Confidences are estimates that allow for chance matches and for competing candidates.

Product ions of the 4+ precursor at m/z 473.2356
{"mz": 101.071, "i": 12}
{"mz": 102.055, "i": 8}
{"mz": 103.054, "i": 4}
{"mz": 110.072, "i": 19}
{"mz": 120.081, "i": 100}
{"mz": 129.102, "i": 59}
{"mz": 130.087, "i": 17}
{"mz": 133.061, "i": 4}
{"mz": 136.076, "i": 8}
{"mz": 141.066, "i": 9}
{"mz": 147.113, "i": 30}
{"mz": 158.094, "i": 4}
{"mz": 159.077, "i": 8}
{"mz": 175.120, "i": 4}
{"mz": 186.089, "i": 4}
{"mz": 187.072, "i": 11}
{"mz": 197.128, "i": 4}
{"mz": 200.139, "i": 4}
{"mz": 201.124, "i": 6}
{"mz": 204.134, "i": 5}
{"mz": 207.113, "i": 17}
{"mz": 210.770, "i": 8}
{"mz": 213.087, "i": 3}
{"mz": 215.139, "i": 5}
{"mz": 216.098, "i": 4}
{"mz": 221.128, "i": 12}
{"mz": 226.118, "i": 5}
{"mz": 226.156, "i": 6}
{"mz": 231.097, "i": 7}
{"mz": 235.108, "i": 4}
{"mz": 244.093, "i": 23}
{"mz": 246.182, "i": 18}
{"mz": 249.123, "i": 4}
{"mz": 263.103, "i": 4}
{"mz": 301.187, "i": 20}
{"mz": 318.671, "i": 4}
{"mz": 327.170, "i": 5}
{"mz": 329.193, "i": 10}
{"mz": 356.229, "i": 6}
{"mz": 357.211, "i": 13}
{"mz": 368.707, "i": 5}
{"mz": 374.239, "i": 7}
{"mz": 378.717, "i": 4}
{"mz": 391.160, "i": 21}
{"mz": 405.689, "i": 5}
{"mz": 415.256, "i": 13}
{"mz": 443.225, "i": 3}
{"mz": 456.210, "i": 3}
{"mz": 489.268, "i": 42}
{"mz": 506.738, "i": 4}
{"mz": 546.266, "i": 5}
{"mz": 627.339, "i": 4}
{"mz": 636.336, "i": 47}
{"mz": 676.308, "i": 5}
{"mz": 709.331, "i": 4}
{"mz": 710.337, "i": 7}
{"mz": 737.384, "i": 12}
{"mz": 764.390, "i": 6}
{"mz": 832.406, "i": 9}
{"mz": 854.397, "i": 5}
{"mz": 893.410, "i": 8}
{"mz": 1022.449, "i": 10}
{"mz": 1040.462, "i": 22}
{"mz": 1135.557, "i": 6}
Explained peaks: y1 (147.11); y2 (246.18); y3 (374.24); y4 (489.27); y5 (636.34); y5++ (318.67); y6 (737.38); b2 (187.07); b4 (443.23); b7++ (405.69); b8++ (456.21); b9 (1040.46); y1-H2O (129.10); y1-NH3 (130.09); y3-H2O (356.23); y3-NH3 (357.21); b8-H2O (893.41); b9-H2O (1022.45); a2 (159.08); internal LT-H2O (197.13); internal ET-H2O (213.09); internal LT (215.14); internal DQ-CO (216.10); internal TF-CO (221.13); internal ET (231.10); internal FD-CO (235.11); internal DQ (244.09); internal TF (249.12); internal FD (263.10); internal FDQ (391.16); Imm-Q (101.07); Imm-E (102.06); Imm-H (110.07); Imm-F (120.08)
Likeliest peptide: ADKQTHETELTFDQVK (prob. 0.99)
Mods: none
Precursor mass error: -1.8 ppm
Explained intensity: 74%
Source protein: RNA polymerase sigma factor SigA (sigA, P06224)
Residues: 2-17
Organism: Bacillus subtilis
Observed mass: 1888.913 Da
Residues whose order the peaks leave open: A1-D2, K3-Q4, T5-E7

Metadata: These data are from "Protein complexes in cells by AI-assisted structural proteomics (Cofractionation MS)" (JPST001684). Sample: Bacillus subtilis subsp. subtilis str. 168. Sample conditions: strain: 168. The proteins had been digested by trypsin. Measurements were performed with Q Exactive as the instrument.